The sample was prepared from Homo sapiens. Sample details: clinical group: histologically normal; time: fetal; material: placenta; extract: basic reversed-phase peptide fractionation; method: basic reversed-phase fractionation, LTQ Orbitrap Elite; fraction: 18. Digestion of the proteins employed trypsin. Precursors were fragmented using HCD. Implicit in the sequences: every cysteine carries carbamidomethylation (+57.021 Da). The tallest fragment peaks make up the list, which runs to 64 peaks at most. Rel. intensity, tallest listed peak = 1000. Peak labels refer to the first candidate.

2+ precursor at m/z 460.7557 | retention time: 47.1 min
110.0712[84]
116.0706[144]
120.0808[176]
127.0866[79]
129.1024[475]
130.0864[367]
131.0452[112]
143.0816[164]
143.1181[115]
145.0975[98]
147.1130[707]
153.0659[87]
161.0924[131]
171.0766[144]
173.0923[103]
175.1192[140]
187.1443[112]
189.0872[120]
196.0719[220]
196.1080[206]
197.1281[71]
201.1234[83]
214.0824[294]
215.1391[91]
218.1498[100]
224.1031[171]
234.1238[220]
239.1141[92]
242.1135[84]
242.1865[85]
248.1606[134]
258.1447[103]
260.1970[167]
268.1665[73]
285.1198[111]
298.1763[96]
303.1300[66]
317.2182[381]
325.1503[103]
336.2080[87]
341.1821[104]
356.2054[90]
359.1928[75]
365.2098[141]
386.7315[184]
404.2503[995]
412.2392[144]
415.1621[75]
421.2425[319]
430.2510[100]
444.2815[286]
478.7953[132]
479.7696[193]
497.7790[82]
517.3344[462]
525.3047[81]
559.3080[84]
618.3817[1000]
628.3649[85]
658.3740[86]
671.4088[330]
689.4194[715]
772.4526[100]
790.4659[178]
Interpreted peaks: 129.1024: y1-H2O | 130.0864: y1-NH3 | 131.0452: b1 | 145.0975: int TA-CO | 147.1130: y1 | 173.0923: int TA | 187.1443: int TI-CO | 197.1281: int TI-H2O | 201.1234: int IS | 214.0824: b2-H2O | 215.1391: int TI | 242.1865: y2-H2O | 258.1447: int ISG | 260.1970: y2 | 285.1198: b3-H2O | 303.1300: b3 | 317.2182: y3 | 336.2080: y7-H2O++ | 359.1928: int TISG | 386.7315: y8-H2O++ | 404.2503: y4 | 517.3344: y5 | 618.3817: y6 | 671.4088: y7-H2O | 689.4194: y7 | 772.4526: y8-H2O | 790.4659: y8
Top hit: (carb)-STATISGLK
Estimated confidence: 99%
Mods: carbamylation on the N-terminus; Elemental formula: C38H69N11O15; Protein's organism: Homo sapiens